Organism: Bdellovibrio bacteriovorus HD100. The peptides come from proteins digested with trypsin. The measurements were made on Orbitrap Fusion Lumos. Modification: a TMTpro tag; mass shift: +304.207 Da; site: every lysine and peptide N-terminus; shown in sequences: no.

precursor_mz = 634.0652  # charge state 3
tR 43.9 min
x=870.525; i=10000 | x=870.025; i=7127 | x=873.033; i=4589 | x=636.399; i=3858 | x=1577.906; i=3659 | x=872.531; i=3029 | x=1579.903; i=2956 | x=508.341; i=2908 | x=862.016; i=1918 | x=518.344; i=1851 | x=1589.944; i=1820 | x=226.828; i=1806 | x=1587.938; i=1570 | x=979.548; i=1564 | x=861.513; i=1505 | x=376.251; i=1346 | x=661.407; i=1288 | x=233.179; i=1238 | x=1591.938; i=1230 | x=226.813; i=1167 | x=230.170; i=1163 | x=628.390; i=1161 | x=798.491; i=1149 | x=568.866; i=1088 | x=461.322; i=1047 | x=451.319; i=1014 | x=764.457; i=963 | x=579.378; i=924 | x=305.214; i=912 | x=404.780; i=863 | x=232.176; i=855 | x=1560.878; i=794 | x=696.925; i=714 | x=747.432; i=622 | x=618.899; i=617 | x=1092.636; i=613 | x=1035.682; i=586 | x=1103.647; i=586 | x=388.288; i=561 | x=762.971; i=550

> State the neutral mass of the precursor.
1899.174 Da, which is the difference m/z − 1.00728 multiplied by 3.

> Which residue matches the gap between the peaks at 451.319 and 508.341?
The observed gap, 57.022, agrees with the residue mass of glycine (G), 57.021.

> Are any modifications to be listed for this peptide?
None to report.

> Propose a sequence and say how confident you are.
AKLNTQGAGK (0.99)

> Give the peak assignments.
y_1 +K = 451.319; y_2 +G = 508.341; y_3 +A = 579.378; y_4 +G = 636.399; y_5 +Q = 764.457; y_7 +NT = 979.548; y_8 +L = 1092.636; y_9^2+ +K = 762.971; b_1 +A = 376.251; b_2^2+ +K = 404.780; b_3^2+ +L = 461.322; b_4 +N = 1035.682; b_4^2+ = 518.344; b_5^2+ +T = 568.866; b_7^2+ +QG = 661.407; b_8^2+ +A = 696.925; y_5-NH3 = 747.432; parent-NH3^3+ = 628.390; cleaved tag = 305.214